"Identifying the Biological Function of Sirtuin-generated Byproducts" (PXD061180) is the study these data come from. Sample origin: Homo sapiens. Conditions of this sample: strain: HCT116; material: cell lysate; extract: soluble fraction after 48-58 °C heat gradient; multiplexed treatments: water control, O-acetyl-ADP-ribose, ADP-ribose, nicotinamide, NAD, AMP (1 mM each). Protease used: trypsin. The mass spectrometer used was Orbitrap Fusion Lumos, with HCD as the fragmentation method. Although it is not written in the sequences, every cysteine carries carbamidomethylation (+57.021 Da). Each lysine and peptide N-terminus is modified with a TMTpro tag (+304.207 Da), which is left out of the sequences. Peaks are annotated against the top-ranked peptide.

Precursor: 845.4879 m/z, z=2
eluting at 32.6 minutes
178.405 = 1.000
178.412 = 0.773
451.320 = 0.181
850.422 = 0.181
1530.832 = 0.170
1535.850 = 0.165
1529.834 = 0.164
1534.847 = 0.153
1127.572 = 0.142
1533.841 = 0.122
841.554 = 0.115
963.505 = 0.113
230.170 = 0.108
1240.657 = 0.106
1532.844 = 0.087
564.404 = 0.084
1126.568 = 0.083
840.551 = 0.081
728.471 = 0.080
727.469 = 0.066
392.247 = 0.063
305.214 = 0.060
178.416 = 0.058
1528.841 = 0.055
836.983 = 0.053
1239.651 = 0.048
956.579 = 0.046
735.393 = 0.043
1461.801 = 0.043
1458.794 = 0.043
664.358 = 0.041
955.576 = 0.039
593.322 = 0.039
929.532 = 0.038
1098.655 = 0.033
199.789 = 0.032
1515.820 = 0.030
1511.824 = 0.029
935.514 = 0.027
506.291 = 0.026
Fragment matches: y1 +K (451.320), y2 +I (564.404), y3 +Y (727.469), y4 +L (840.551), y5 +D (955.576), b1 +S (392.247), b2 +N (506.291), b3 +S (593.322), b4 +A (664.358), b5 +A (735.393), b6 +D (850.422), b7 +L (963.505), b8 +Y (1126.568), b9 +I (1239.651), a7 (935.514), parent-NH3 2+ (836.983), cleaved tag (305.214), y5 13C (956.579)
Top hit: SNSAADLYIK
Estimated probability: 0.99
Alternatives: none in contention
Precursor mass error: +1.1 ppm
Matched intensity: 26%
Backbone bonds with an ion: 9 of 9
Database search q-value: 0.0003
Protein match: Probable helicase with zinc finger domain (HELZ, P42694)
Species: Homo sapiens